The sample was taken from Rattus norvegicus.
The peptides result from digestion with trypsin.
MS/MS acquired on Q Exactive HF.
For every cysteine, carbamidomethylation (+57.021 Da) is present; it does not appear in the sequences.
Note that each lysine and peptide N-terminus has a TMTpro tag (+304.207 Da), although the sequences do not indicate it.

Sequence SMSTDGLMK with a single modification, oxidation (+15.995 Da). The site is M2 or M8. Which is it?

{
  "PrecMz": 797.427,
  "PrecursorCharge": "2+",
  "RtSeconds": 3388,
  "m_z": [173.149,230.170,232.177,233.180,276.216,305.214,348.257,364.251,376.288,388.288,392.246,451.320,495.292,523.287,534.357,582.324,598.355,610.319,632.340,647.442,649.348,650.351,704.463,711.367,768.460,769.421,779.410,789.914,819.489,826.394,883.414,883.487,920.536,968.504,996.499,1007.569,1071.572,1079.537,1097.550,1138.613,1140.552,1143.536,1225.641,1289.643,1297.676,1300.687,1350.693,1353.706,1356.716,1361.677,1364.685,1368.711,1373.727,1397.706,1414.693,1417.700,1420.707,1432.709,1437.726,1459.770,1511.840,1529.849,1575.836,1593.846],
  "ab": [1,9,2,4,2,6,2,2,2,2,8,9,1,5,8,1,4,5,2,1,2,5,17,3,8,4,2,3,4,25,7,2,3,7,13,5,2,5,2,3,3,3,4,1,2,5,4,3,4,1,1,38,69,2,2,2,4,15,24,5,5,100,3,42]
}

M8 carries the modification: SMSTDGLM[+15.9949]K. Placement on M8 fits y4 at 768.460, b5 at 826.394 and b7 at 996.499; placement on M2 does not.

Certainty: high
Annotated peaks: intact tag at 305.214, a1 at 364.251, b1 at 392.246, y1 at 451.320, a2 at 495.292, b2 at 523.287, y2-64 at 534.357, a3 at 582.324, y2 at 598.355, b3 at 610.319, y3-64 at 647.442, y4-64 at 704.463, b4 at 711.367, y4 at 768.460, y5-64 at 819.489, b5 at 826.394, b6 at 883.414, y5 at 883.487, y6-64 at 920.536, a7 at 968.504, b7 at 996.499, y7-64 at 1007.569, y7 at 1071.572, b8-64 at 1079.537, y8-64 at 1138.613, b8 at 1143.536, precursor at 1593.846